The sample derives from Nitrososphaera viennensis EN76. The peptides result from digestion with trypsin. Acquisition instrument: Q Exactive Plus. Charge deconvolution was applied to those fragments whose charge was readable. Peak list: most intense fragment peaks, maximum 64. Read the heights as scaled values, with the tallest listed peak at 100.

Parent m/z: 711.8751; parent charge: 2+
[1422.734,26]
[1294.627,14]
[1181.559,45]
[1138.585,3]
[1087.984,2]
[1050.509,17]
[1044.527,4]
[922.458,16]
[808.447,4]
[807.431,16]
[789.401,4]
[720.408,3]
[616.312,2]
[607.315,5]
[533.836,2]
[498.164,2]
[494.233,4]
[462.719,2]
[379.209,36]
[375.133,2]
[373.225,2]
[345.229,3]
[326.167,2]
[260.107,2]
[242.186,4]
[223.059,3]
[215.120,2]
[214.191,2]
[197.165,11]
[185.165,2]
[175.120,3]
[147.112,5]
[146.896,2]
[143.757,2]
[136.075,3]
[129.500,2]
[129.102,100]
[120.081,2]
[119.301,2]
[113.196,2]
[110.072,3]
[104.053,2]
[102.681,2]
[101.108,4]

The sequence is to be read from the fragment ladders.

The neutral mass is 1421.736 Da for the 2+ precursor at m/z 711.8751.

From a start of water plus a proton (19.018), the y ions read from the C-terminal end:
y1 175.120: +156.102 = R
y3 379.209: +204.089 = a gap consistent with F + G
y4 494.233: +115.024 = D
y5 607.315: +113.082 = L/I
y6 720.408: +113.093 = L/I
y7 807.431: +87.023 = S
y8 922.458: +115.027 = D
y9 1050.509: +128.051 = Q
y10 1181.559: +131.050 = M
y11 1294.627: +113.068 = L/I
Gap between the last y ion and the whole peptide (MH+): 128.12 = K

b series, read from the N-terminus, starting from a proton (1.007):
b2 242.186: +241.179 = a gap consistent with K + L/I
b3 373.225: +131.039 = M
b5 616.312: +243.087 = a gap consistent with D + Q, or E + N, or G + W
b? 1044.527: +428.215 = an open gap
From: last b ion; to: whole peptide (MH+ - H2O); difference: 360.21 = an open gap

Together the steps give KLMQDSLLD[204.089]R, with each open stretch written as its mass. I and L are not distinguished.

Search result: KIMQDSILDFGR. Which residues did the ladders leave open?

- FG: calculated 204.090, observed 204.089
Calculated mass 1421.734 Da; observed 1421.736 Da.

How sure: 0.99
Fragment ions: 1181.559 [y10], 379.209 [y3], 1422.734 [prec], 1050.509 [y9], 922.458 [y8], 807.431 [y7], 1294.627 [y11], 607.315 [y5], 1044.527 [b9], 242.186 [b2], 494.233 [y4], 101.108 [a1], 720.408 [y6], 175.120 [y1], 345.229 [a3], 104.053 [immonium M], 616.312 [b5], 214.191 [a2], 373.225 [b3], 260.107 [MQ internal], 375.133 [MQD internal], 120.081 [immonium F]